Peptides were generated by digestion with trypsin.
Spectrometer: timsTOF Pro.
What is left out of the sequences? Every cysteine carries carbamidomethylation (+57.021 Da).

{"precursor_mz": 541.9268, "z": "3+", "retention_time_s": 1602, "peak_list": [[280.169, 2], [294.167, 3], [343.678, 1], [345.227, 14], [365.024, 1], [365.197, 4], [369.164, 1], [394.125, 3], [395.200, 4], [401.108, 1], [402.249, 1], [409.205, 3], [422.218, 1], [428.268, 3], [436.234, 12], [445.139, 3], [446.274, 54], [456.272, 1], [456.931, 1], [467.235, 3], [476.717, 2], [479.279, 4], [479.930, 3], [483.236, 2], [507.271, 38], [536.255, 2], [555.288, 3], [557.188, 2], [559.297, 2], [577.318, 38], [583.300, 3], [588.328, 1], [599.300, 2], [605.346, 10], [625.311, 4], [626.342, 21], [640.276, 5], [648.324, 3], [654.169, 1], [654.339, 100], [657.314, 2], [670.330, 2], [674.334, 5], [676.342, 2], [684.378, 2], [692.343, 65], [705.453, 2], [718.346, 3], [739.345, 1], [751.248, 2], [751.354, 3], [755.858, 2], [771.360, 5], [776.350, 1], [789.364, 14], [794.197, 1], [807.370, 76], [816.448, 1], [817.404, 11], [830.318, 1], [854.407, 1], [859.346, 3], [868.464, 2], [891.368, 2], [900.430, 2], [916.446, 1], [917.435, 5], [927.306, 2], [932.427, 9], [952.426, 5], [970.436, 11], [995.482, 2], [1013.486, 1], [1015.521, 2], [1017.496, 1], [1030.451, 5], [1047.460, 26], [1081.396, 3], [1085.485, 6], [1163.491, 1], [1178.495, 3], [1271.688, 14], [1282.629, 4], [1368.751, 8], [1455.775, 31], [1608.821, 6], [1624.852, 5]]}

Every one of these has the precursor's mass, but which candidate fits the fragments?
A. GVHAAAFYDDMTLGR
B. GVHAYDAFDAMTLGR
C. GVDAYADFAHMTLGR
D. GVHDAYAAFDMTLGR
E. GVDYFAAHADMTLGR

Choice A, GVHAAAFYDDMTLGR. b and y ions with a match: 16 for A, 7 for B, 6 for C, 8 for D and 9 for E.

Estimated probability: 0.99
Identified fragments:
y3+: 345.227
b4+: 365.197
internal YDD: 394.125
b8++: 409.205
y4-H2O+: 428.268
b5+: 436.234
y4+: 446.274
y8-H2O++: 476.717
b6+: 507.271
prec-NH3+++: 536.255
y5+: 577.318
a7+: 626.342
b12++: 640.276
b7+: 654.339
y6-H2O+: 674.334
y6+: 692.343
y7-H2O+: 789.364
y7+: 807.370
b8+: 817.404
b9+: 932.427
y8-H2O+: 952.426
y8+: 970.436
b10+: 1047.460
b11+: 1178.495